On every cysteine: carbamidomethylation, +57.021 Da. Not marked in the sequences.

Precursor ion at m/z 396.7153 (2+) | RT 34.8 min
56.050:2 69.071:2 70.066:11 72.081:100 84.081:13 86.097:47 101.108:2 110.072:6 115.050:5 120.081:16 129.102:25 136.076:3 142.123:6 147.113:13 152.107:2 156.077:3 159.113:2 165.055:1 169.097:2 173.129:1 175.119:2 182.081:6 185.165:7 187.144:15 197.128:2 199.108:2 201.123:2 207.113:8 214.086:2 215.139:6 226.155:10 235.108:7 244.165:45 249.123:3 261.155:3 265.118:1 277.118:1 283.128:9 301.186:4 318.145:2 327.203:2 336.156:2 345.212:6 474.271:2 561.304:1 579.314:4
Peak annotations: 147.113 -> y1+ +K, 244.165 -> y2+ +P, 345.212 -> y3+ +T, 579.314 -> y5+ +SF, 115.050 -> b2+ +GG, 129.102 -> y1-H2O+, 226.155 -> y2-H2O+, 327.203 -> y3-H2O+, 474.271 -> y4-H2O+, 561.304 -> y5-H2O+, 199.108 -> int. TP, 207.113 -> int. SF-CO, 235.108 -> int. SF, 249.123 -> int. FT, 318.145 -> int. SFT-H2O, 336.156 -> int. SFT, 70.066 -> immonium P, 72.081 -> immonium V, 84.081 -> immonium K-NH3, 101.108 -> immonium K, 120.081 -> immonium F
Assignment: GGVSFTPK (prob. 99%)
Mods: none | Molecular formula: C36H57N9O11 | Calculated monoisotopic mass: 791.4178 Da | Precursor mass error: -2.2 ppm | Explained intensity: 67% | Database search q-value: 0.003 | Measured neutral mass: 791.416 Da | Specificity: one end was not made by the enzyme | Order not shown by the fragments: S4-F5

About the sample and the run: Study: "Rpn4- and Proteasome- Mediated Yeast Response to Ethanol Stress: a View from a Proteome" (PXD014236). Organism of origin: Saccharomyces cerevisiae. The sample: medium: YPD. The proteins had been digested by trypsin. Instrument for these spectra: Q Exactive HF.